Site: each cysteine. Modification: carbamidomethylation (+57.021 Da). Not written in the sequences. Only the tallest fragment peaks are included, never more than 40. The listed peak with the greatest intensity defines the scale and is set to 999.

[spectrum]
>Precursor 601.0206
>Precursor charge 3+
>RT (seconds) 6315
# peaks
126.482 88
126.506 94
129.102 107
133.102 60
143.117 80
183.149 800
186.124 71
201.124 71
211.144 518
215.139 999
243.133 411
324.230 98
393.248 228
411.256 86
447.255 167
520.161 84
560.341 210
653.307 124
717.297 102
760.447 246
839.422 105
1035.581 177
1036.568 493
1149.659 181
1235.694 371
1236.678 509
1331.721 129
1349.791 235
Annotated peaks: 215.139 -> a2; 243.133 -> b2; 1235.694 -> y11; 760.447 -> y7; 560.341 -> y5; 1035.581 -> y9; 447.255 -> y4; 129.102 -> y1-H2O; 324.230 -> int. PIL; 411.256 -> int. PILS
Peptide call: LEPILSIFQSLLN(+0.98)GKK
Certainty: 85%
Chemical formula: C84H141N19O24; Bond coverage: 6 of 15; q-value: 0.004; From protein: Importin N-terminal domain-containing protein (SMACR_04482, A0A8S9A044); Protein's organism: Sordaria macrospora; Stretches of unproven order: L1-E2, P3-L5, S6-I7, F8-Q9, S10-L11, N13-K16

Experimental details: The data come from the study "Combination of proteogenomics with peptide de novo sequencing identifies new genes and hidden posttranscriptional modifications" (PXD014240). Species: Sordaria macrospora. Experimental condition: strain: R19027 (wild type); genotype: wild type; genome: PRJNA391581; material: mycelium; time: 7 days; medium: BMM liquid medium; method: trypsin digestion, pH 8. The sample was digested using trypsin.